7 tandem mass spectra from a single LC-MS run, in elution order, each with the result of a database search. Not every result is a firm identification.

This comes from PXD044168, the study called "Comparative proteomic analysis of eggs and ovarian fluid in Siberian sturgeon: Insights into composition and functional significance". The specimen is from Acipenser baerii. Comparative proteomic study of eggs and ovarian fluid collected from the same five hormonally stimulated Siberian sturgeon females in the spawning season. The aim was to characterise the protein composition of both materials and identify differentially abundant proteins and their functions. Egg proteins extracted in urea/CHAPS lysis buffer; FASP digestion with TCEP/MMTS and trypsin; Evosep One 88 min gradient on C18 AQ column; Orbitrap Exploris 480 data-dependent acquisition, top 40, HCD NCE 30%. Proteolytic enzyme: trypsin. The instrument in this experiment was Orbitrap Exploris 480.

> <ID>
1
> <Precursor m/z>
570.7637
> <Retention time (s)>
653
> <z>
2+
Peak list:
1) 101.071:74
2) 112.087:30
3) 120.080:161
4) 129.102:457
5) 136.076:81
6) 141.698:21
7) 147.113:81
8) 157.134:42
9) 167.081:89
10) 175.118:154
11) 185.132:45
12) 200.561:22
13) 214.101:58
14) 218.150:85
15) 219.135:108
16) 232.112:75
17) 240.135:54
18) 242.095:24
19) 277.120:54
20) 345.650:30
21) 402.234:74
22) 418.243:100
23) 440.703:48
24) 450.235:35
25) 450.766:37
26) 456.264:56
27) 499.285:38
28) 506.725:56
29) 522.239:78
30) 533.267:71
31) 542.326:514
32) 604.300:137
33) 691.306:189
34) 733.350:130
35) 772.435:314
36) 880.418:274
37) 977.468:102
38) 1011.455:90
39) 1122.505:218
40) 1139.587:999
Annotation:
175.12	y1
418.24	y3
533.27	y4
604.30	y5
733.35	y6
880.42	y7
440.70	y7(2+)
1011.46	y8
242.10	b2-H2O
101.07	a1
232.11	a2
112.09	imm(R-NH3)
120.08	imm(F)
Possible sequences:
1. QMFEADKDR via the M+1 peak (prob. 99%)
Chemical formula: C47H74N14O17S | Calculated monoisotopic mass: 1138.5077 Da | Intensity explained: 26% | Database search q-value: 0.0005 | Precursor neutral mass: 1139.513 Da (M+1 peak)

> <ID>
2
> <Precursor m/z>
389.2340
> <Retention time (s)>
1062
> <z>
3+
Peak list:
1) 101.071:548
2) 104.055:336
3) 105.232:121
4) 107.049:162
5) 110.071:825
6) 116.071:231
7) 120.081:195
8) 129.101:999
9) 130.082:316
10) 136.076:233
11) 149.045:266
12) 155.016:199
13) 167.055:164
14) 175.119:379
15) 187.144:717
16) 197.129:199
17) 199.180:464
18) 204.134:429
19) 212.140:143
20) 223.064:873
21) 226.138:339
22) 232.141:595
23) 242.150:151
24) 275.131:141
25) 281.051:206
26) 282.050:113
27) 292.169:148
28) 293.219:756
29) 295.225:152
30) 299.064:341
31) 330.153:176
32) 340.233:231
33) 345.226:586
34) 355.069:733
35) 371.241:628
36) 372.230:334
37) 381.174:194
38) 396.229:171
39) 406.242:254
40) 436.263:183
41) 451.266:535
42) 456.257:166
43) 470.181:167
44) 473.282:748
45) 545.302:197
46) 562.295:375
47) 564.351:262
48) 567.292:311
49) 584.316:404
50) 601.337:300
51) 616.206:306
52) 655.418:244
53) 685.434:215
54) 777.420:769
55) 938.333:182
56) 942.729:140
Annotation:
175.12	y1
232.14	y2
345.23	y3
473.28	y4
601.34	y5
451.27	b4
226.14	b4(2+)
564.35	b5
456.26	y4-NH3
584.32	y5-NH3
101.07	imm(Q)
Possible sequences:
1. KPPQLQQLGR via the M+1 peak (prob. 99%)
Chemical formula: C51H89N17O14 | Calculated monoisotopic mass: 1163.6775 Da | Intensity explained: 25% | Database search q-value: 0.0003 | Precursor neutral mass: 1164.680 Da (M+1 peak)

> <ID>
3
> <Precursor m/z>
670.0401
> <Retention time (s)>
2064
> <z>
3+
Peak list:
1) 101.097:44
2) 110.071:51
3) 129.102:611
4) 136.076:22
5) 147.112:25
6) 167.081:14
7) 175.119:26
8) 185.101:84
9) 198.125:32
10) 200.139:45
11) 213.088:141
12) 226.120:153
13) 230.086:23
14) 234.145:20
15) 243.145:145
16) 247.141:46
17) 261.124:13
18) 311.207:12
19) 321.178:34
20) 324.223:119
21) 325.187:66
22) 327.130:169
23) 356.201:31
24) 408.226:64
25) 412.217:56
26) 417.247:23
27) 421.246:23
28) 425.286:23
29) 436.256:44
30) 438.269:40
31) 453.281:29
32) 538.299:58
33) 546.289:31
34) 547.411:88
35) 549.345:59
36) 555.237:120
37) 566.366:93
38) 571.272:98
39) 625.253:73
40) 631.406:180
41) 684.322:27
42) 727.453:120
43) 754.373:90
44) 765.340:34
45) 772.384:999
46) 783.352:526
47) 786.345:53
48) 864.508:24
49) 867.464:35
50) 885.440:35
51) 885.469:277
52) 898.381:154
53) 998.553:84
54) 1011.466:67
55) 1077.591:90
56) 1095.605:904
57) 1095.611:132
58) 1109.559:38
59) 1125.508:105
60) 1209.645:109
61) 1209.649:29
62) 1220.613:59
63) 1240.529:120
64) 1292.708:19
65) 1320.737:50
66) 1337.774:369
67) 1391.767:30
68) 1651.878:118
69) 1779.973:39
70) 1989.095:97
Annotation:
175.12	y1
727.45	y6
864.51	y7
1292.71	y11
1391.77	y12
1651.88	y14
1779.97	y15
453.28	b4
436.26	b4-NH3
200.14	a2
425.29	a4
110.07	imm(H)
136.08	imm(Y)
Possible sequences:
1. QVKPYVEEGLHPQTIIR via the M+1 peak (prob. 70%)
Precursor neutral mass: 2007.098 Da (M+1 peak)

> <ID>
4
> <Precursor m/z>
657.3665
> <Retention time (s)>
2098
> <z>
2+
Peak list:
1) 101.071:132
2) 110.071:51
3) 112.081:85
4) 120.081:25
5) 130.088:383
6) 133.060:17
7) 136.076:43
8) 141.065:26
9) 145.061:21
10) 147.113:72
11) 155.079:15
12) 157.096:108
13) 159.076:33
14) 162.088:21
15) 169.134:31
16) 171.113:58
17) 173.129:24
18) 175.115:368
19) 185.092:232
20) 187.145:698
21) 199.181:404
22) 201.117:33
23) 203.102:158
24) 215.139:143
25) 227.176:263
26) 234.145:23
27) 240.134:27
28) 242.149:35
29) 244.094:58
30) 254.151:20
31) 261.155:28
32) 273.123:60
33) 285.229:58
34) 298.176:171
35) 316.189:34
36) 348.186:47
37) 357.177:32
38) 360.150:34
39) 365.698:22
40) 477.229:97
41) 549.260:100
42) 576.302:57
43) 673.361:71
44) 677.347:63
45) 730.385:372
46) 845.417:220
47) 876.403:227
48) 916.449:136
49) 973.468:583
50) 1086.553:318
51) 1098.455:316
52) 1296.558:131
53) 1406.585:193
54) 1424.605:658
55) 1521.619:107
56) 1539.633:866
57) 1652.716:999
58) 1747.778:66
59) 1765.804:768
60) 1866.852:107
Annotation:
576.30	y5
673.36	y6
730.39	y7
365.70	y7(2+)
845.42	y8
916.45	y9
973.47	y10
1086.55	y11
227.18	b2
357.18	y7-NH3(2+)
199.18	a2
242.15	int(IGA)
244.09	int(GAD)
Possible sequences:
1. LLIGADGPNSTVR via the M+1 peak (prob. 99%)
Chemical formula: C56H97N17O19 | Calculated monoisotopic mass: 1311.7147 Da | Intensity explained: 24% | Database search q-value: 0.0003 | Precursor neutral mass: 1312.718 Da (M+1 peak)

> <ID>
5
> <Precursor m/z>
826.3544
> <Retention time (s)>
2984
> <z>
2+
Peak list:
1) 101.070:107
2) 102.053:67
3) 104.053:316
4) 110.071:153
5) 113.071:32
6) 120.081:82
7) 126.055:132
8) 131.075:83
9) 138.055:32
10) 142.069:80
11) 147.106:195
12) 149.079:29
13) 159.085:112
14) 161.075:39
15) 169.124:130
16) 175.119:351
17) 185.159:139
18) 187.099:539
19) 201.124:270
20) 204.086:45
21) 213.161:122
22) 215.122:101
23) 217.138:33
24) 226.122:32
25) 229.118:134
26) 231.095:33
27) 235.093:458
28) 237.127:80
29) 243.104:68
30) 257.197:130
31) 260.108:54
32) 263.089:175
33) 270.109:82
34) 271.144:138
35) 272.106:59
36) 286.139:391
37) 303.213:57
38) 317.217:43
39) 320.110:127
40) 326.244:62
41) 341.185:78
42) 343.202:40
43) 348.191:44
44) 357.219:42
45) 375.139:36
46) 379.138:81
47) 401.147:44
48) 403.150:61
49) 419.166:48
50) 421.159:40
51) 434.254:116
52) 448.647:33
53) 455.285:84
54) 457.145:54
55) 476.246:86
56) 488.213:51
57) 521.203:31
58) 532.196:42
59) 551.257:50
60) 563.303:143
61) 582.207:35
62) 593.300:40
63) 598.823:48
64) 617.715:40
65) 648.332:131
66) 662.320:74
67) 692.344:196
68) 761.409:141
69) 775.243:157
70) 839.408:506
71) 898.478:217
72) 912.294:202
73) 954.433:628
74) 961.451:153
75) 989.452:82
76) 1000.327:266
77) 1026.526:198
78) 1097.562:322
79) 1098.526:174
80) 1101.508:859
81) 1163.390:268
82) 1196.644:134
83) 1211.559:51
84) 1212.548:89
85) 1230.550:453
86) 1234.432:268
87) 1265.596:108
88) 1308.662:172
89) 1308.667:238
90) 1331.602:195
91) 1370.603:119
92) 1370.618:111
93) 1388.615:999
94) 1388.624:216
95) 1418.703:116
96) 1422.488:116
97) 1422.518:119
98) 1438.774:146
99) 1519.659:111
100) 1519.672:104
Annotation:
175.12	y1
303.21	y2
434.25	y3
563.30	y4
692.34	y5
839.41	y6
954.43	y7
1101.51	y8
551.26	y8(2+)
1230.55	y9
1331.60	y10
1388.62	y11
1519.66	y12
263.09	b2
320.11	b3
421.16	b4
1212.55	y9-H2O
1370.60	y11-H2O
403.15	b4-H2O
532.20	b5-H2O
235.09	a2
104.05	imm(M)
120.08	imm(F)
Possible sequences:
1. MMGTEFDFEEMKR via the M+1 peak (prob. 99%)
Chemical formula: C70H107N17O23S3 | Calculated monoisotopic mass: 1649.6888 Da | Intensity explained: 41% | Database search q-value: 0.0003 | Precursor neutral mass: 1650.694 Da (M+1 peak)

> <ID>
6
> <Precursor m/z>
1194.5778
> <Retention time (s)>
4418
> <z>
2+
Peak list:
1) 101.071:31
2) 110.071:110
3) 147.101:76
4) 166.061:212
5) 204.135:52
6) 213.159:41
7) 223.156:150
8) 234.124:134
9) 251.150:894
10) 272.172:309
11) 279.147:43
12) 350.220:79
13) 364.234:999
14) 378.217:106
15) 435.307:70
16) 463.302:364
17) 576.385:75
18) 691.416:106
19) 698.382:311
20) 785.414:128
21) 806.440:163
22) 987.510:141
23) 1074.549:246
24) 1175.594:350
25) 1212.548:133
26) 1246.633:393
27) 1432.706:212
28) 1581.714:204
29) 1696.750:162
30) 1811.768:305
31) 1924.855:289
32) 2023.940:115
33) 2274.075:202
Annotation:
272.17	y2
698.38	y6
785.41	y7
987.51	y9
1074.55	y10
1175.59	y11
1246.63	y12
1432.71	y13
1581.71	y14
1696.75	y15
1811.77	y16
1924.86	y17
2023.94	y18
2274.08	y20
251.15	b2
364.23	b3
463.30	b4
576.39	b5
691.42	b6
806.44	b7
1212.55	b10
223.16	a2
435.31	a4
213.16	int(LV)
350.22	int(HLV)
110.07	imm(H)
Possible sequences:
1. IHLVLDDC(+45.99)WATSTTSPLSEPR via the M+1 peak (prob. 99%)
Chemical formula: C103H163N27O34S2 | Calculated monoisotopic mass: 2386.1297 Da | Intensity explained: 91% | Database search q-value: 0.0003 | Precursor neutral mass: 2387.141 Da (M+1 peak)

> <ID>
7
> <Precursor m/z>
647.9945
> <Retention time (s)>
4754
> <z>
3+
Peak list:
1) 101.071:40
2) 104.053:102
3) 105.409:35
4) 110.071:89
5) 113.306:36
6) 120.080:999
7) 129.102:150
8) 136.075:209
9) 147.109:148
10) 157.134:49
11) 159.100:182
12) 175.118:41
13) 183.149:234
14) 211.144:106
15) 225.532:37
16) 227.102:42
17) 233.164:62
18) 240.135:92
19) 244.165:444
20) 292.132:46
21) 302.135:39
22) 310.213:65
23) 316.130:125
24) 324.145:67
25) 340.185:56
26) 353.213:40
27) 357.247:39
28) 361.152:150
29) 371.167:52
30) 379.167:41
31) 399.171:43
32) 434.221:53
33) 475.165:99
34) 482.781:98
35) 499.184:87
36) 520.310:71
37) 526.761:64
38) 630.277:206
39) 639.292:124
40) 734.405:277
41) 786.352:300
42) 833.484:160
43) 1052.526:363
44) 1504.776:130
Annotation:
244.17	y2
357.25	y3
520.31	y4
734.41	y6
833.48	y7
324.15	b2
639.29	b5
786.35	b6
129.10	y1-H2O
183.15	int(LP-CO)
211.14	int(LP)
302.14	int(SVD)
110.07	imm(H)
120.08	imm(F)
136.08	imm(Y)
Possible sequences:
1. WHDSLFFSSVDVYLPK via the M+2 peak (prob. 99%)
Chemical formula: C94H130N20O25 | Calculated monoisotopic mass: 1938.9516 Da | Intensity explained: 56% | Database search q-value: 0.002 | Precursor neutral mass: 1940.962 Da (M+2 peak)